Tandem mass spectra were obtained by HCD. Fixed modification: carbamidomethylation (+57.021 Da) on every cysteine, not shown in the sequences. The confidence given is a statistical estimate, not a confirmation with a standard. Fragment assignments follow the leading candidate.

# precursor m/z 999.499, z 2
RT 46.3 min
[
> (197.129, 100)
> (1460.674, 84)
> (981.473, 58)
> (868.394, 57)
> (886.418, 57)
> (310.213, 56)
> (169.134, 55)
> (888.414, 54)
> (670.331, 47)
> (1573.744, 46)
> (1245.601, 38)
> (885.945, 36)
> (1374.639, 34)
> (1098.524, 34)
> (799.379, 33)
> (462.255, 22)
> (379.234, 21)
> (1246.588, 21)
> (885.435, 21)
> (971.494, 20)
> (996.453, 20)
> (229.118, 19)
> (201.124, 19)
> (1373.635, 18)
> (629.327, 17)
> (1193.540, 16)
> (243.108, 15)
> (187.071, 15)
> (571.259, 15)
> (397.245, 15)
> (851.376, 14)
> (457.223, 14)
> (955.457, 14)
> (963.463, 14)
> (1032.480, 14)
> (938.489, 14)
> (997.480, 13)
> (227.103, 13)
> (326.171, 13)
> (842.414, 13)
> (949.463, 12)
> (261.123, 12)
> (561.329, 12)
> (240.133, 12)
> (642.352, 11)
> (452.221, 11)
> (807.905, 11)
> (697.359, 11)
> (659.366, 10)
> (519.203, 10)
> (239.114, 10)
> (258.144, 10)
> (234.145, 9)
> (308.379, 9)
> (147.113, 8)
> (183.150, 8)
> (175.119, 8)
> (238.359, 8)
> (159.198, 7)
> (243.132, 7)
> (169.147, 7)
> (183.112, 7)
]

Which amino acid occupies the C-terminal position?
K (lysine).

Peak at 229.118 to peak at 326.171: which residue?
A difference of 97.053 is observed; it matches proline (P), residue mass 97.053.

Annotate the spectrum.
m/z 147.113: y1 +K
m/z 234.145: y2 +S
m/z 462.255: y4 +LD
m/z 561.329: y5 +V
m/z 938.489: y8 +YDV
m/z 1098.524: y9 +C
m/z 1245.601: y10 +F
m/z 1373.635: y12 +GA
m/z 1460.674: y13 +S
m/z 1573.744: y14 +I
m/z 885.435: y16++ +PV
m/z 229.118: b2 +EV
m/z 326.171: b3 +P
m/z 201.124: a2
m/z 240.133: internal-ISG-H2O
m/z 258.144: internal-ISG
m/z 310.213: internal-PVI
m/z 397.245: internal-PVIS

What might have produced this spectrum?
EVPVISGAFCYDVVLDSK, 0.98

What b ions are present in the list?
b2 and b3.

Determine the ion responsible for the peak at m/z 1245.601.
The ion y10 gives the peak at m/z 1245.601; it corresponds to the last 10 residues (FCYDVVLDSK), charge 1+.

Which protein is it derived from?
Large ribosomal subunit protein mL39 (MRPL39, Q9NYK5), residues 171 to 188.

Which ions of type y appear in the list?
y1, y2, y4, y5, y8, y9, y10, y12, y13, y14 and y16.